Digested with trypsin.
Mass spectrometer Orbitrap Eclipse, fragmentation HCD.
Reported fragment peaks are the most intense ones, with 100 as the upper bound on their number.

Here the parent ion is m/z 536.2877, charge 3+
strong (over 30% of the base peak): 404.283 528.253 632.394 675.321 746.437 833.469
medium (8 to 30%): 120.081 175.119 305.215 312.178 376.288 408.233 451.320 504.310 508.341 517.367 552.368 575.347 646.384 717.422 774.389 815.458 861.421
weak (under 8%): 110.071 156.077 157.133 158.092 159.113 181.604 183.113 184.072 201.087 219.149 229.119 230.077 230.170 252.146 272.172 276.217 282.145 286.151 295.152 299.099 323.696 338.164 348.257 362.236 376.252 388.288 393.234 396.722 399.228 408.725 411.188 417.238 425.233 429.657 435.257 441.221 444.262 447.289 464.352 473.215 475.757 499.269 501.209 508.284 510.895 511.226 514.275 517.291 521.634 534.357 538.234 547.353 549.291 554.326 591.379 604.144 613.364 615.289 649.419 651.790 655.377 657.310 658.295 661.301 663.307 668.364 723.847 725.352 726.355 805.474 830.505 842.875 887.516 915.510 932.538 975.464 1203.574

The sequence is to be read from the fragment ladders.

The 3+ precursor at m/z 536.2877 corresponds to a neutral mass of 1605.841 Da.

y fragments, read from the C-terminus, starting with one water and one proton (19.018):
y1 175.119: +156.101 = R
y2 312.178: +137.059 = H
y3 441.221: +129.043 = E
y4 528.253: +87.032 = S
y5 675.321: +147.068 = F
y6 774.389: +99.068 = V
y7 861.421: +87.032 = S
y8 975.464: +114.043 = N
y10 1203.574: +228.110 = perhaps D + L/I, or E + V, or M + P (order unknown)
Subtracting the last y ion from MH+: 403.27 = V with the terminal +304.21

Stepping through the b ions from the N-terminus, beginning from a proton (1.007):
b1 404.283: +403.276 = V with the terminal +304.21
b2 517.367: +113.084 = L/I
b3 632.394: +115.027 = D
b4 746.437: +114.043 = N
b5 833.469: +87.032 = S
b6 932.538: +99.069 = V

Answer: the peptide is [TMTpro]-VLDNSVFSEHR, with calculated mass 1605.844 Da. The masses do not tell L from I, so that choice is not read from the ladders.

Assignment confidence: almost certain, 99%
Interpreted peaks:
y1: 175.119
y2: 312.178
y3: 441.221
y4: 528.253
y5: 675.321
y5²⁺: 338.164
y6: 774.389
y7: 861.421
y8: 975.464
y10: 1203.574
b1: 404.283
b2: 517.367
b3: 632.394
b4: 746.437
b5: 833.469
b6: 932.538
y1-NH3: 158.092
y2-NH3: 295.152
y4-NH3: 511.226
y5-H2O: 657.310
y5-NH3: 658.295
b5-H2O: 815.458
b6-NH3: 915.510
a1: 376.288
a5: 805.474
int. LD: 229.119
int. DN: 230.077
int. FSEH: 501.209
immonium H: 110.071
immonium F: 120.081
intact tag: 305.215